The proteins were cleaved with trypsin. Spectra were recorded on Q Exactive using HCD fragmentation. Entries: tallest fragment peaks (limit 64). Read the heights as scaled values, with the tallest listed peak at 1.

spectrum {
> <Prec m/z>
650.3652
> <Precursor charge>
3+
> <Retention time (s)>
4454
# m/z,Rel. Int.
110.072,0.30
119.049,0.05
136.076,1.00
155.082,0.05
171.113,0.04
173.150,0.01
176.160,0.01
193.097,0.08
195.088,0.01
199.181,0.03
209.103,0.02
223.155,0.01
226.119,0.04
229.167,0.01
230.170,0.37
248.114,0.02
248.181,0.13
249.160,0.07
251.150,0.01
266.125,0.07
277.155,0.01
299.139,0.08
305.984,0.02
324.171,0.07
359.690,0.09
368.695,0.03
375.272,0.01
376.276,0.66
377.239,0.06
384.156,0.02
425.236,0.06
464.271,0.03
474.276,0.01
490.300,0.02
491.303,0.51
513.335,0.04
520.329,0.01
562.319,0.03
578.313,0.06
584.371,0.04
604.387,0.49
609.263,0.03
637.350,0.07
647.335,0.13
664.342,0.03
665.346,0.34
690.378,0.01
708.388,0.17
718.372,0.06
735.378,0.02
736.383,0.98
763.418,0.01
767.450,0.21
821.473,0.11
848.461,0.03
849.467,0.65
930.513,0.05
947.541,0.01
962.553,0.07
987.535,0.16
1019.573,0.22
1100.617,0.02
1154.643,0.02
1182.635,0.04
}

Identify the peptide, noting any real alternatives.
[TMT6plex]-FSGGSAIIGYYLDK[TMT6plex] (secure, 99%)

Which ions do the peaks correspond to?
136.076	imm. Y
171.113	int. IG
230.170	whole tag
249.160	int. YL-28
277.155	int. YL
376.276	y1
377.239	b1
384.156	int. GYY
464.271	b2
474.276	y2-17
491.303	y2
578.313	b4
604.387	y3
637.350	a5
647.335	b5-18
665.346	b5
708.388	a6
718.372	b6-18
736.383	b6
767.450	y4
821.473	a7
849.467	b7
930.513	y5
962.553	b8
987.535	y6
1019.573	b9
1100.617	y7
1154.643	a10
1182.635	b10